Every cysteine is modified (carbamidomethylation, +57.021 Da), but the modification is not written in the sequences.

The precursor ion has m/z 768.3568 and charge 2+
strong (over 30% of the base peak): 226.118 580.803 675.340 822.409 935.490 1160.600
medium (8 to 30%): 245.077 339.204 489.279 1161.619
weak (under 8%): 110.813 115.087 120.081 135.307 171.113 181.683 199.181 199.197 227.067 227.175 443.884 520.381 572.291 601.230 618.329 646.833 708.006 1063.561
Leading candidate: EDMPQIFGEQVSR [99%]
Mods: none
Mass error: -6.2 ppm
Explained intensity: 86%
Bonds covered: 8 of 12
Protein match: BTB/POZ domain-containing protein KCTD14 (KCTD14, Q9BQ13)
Position in protein: 123-135
Species: Homo sapiens
Precursor neutral mass: 1534.699 Da
Fragment assignments:
| m/z | ion |
|---|---|
| 489.279 | y4+ |
| 618.329 | y5+ |
| 675.340 | y6+ |
| 822.409 | y7+ |
| 935.490 | y8+ |
| 1063.561 | y9+ |
| 1160.600 | y10+ |
| 580.803 | y10++ |
| 245.077 | b2+ |
| 601.230 | b5+ |
| 572.291 | y10-NH3++ |
| 227.067 | b2-H2O+ |
| 226.118 | PQ internal |
| 339.204 | PQI internal |
| 120.081 | F immonium |

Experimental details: Material from Homo sapiens was analysed. MS2 fragmentation method: HCD.